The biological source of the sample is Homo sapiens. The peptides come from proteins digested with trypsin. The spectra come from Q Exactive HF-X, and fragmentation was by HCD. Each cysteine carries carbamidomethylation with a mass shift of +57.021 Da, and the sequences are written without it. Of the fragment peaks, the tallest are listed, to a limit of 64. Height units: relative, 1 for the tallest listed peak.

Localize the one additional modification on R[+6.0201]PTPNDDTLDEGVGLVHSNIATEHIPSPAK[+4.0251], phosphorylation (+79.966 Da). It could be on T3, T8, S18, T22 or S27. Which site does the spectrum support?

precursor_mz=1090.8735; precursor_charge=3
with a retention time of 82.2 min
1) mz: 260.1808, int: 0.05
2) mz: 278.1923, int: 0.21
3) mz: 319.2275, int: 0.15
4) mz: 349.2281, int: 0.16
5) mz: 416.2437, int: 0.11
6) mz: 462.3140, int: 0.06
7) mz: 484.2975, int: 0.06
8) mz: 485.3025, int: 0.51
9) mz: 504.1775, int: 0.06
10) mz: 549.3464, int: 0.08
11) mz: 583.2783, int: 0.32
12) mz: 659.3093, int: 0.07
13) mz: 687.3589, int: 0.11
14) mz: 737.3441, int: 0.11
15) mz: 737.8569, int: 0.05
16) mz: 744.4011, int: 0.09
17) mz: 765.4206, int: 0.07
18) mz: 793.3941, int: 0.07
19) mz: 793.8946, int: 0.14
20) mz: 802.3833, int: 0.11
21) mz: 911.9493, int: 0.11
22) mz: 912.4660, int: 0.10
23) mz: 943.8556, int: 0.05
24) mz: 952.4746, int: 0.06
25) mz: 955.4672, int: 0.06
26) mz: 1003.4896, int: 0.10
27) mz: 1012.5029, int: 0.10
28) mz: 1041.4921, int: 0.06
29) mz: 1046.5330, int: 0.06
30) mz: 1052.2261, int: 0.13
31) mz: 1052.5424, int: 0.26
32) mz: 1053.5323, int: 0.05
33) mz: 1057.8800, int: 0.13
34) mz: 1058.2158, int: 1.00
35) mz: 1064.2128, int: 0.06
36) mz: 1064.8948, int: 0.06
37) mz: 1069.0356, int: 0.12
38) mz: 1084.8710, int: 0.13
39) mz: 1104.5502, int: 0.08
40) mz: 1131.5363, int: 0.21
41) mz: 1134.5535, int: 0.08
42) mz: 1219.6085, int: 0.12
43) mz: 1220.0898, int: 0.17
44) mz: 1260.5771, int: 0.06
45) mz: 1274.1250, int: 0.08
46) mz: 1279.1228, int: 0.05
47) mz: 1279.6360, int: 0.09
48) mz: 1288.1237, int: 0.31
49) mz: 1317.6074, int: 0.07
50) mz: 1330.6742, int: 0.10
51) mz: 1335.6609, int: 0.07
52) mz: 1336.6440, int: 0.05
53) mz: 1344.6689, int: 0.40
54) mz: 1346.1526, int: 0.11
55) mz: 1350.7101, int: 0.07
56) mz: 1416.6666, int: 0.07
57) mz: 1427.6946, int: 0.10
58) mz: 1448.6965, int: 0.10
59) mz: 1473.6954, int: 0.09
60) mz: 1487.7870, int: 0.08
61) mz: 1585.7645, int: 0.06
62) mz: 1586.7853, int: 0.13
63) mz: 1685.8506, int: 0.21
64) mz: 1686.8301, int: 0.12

The ions y5 at 583.2783, b23(2+) at 1219.6085 and b24(2+) at 1288.1237 fit S27 and not T22. y5 at 583.2783, b24(2+) at 1288.1237 and b25(2+) at 1344.6689 can be explained by S27 but not by S18. y5 at 583.2783, b24(2+) at 1288.1237 and b25(2+) at 1344.6689 will fit S27 but will not fit T8. It is on S27, making the peptide R[+6.0201]PTPNDDTLDEGVGLVHSNIATEHIPS[+79.9663]PAK[+4.0251].

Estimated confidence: high
Annotation: 1058.2158 [precursor-H3PO4(3+)] | 485.3025 [y5-H3PO4] | 1344.6689 [b25(2+)] | 583.2783 [y5] | 1288.1237 [b24(2+)] | 1685.8506 [b16] | 1131.5363 [b10] | 319.2275 [y3] | 793.8946 [b15(2+)] | 1586.7853 [b15] | 1084.8710 [precursor-H2O(3+)] | 1069.0356 [b20(2+)] | 1219.6085 [b23(2+)] | 911.9493 [b17(2+)] | 737.3441 [b14(2+)] | 687.3589 [b6] | 802.3833 [b7] | 1427.6946 [b27-H3PO4(2+)] | 1448.6965 [y13] | 1003.4896 [b19-H2O(2+)] | 1012.5029 [b19(2+)] | 1279.6360 [b24-NH3(2+)] | 1473.6954 [b14] | 744.4011 [y14-H3PO4(2+)] | 1134.5535 [y10] | 1487.7870 [y14-H3PO4] | 1104.5502 [b21(2+)] | 793.3941 [y14(2+)] | 1317.6074 [b12] | 1416.6666 [b13] | 1335.6609 [b25-H2O(2+)] | 1350.7101 [y13-H3PO4] | 659.3093 [b12(2+)] | 955.4672 [b18(2+)] | 1585.7645 [y14] | 1260.5771 [b11] | 260.1808 [b2] | 1279.1228 [b24-H2O(2+)]